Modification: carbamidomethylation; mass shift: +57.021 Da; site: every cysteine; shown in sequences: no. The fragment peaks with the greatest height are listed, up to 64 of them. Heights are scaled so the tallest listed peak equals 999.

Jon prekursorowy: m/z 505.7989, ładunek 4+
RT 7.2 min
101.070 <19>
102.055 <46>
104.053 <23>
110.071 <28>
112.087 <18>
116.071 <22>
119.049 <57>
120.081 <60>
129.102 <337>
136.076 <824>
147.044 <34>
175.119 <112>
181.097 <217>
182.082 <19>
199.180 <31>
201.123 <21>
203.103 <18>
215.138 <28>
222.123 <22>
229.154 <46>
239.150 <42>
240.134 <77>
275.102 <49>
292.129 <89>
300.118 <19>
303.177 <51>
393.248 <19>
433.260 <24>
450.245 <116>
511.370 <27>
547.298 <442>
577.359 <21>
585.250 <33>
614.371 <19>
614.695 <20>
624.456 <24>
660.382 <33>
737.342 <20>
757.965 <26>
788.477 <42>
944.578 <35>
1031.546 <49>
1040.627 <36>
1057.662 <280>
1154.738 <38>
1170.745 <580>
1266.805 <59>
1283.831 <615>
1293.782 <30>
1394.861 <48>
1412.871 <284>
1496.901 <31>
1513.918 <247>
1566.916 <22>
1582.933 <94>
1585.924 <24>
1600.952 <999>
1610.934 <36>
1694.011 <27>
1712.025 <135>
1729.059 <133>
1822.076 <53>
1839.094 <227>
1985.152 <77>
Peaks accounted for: 175.12 y1 +R, 303.18 y2 +Q, 450.25 y3 +F, 547.30 y4 +P, 660.38 y5 +L, 788.48 y6 +K, 944.58 y7 +R, 1057.66 y8 +I, 1170.75 y9 +L, 1283.83 y10 +L, 1412.87 y11 +E, 1513.92 y12 +T, 1600.95 y13 +S, 1729.06 y14 +K, 292.13 b2 +YQ, 737.34 b6, 1040.63 y8-NH3, 577.36 y9-NH3²⁺, 1266.81 y10-NH3, 1394.86 y11-H2O, 1496.90 y12-NH3, 1582.93 y13-H2O, 1712.03 y14-NH3, 1839.09 y15-H2O, 275.10 b2-NH3, 511.37 int LIRK, 101.07 imm Q, 102.06 imm E, 112.09 imm R-NH3, 120.08 imm F, 136.08 imm Y
Best candidate: YQKSTELLIRKLPFQR, probability 99%
Calculated mass: 2019.1629 Da; Precursor mass error: +1.8 ppm; Matched intensity: 79%; Backbone bonds with an ion: 14 of 15; Measured neutral mass: 2019.166 Da; Residues whose order the peaks leave open: Y1-Q2

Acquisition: Organism: Mus musculus. Experimental condition: extract: 80% acetonitrile supernatant, HLB solid phase extraction, reduced and alkylated peptides. No protease was added before measurement. Instrument for these spectra: Q Exactive.